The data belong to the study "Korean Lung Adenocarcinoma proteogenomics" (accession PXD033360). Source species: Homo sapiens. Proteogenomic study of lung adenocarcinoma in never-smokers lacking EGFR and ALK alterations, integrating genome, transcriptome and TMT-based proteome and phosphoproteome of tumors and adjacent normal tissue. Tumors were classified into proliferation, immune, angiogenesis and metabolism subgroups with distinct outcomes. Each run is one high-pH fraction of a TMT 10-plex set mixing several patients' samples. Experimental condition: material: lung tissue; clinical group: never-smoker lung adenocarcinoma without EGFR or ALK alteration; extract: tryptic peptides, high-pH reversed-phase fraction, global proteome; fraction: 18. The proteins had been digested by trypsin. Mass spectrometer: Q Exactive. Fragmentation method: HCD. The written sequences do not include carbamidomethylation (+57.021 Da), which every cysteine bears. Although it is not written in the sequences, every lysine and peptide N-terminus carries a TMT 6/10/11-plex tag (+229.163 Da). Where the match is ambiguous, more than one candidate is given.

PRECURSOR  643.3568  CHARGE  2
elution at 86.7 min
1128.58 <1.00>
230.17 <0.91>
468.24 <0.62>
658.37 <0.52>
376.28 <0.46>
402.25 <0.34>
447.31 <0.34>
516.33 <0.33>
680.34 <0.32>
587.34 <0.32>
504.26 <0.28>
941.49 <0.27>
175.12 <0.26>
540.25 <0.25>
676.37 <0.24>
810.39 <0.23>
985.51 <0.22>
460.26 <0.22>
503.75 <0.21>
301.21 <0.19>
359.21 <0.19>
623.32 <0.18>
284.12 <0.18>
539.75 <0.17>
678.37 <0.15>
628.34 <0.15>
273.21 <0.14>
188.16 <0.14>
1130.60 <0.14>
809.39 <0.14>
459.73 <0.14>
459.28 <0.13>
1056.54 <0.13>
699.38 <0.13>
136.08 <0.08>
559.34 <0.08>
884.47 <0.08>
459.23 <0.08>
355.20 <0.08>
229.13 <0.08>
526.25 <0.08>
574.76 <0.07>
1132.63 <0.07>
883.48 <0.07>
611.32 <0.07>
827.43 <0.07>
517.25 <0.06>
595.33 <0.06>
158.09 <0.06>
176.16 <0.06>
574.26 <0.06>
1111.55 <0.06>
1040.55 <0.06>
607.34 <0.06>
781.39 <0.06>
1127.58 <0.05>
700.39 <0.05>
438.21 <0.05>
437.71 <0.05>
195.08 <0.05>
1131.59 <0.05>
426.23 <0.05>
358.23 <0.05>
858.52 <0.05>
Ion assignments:
230.17,tag ion
658.37,b5
402.25,y4
587.34,b4
941.49,b8
175.12,y1
985.51,y10
301.21,b1
284.12,internal PEG
628.34,y6
273.21,a1
459.28,b3
699.38,y7
559.34,a4
884.47,b7
229.13,y2-NH3
611.32,y6-NH3
827.43,y8
158.09,y1-NH3
1040.55,b9
358.23,b2
Candidate: AGTQAPEGVAR [confident]
Precursor error: +0.1 ppm
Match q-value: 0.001
Species: Homo sapiens
Measured neutral mass: 1284.699 Da